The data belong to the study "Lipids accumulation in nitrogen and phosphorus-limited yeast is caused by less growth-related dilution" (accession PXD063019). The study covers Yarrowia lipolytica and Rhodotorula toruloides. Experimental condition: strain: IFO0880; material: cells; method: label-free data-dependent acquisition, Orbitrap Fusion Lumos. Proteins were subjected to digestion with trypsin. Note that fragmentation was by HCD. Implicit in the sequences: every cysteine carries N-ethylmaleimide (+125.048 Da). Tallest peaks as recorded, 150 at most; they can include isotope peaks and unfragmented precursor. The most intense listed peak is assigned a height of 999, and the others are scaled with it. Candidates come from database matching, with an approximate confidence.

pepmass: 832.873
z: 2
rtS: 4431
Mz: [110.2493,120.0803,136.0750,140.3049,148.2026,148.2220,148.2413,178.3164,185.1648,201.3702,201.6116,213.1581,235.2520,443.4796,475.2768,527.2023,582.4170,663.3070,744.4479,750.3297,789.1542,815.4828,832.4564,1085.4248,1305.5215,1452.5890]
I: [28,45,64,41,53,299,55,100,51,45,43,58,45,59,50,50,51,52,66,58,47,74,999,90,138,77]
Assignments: y5 = 750.33, y8 = 1085.42, y10 = 1305.52, y11 = 1452.59, b2 = 213.16, a2 = 185.16, immonium F = 120.08, immonium Y = 136.08
Matches:
#1 VLFGYGDYSYPCR, probability 90%
Elemental formula: C78H105N17O22S
Cleavages seen: 4 of 12
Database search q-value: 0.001
Order taken from the database: V1-L2, G4-Y5, G6-Y8, S9-R13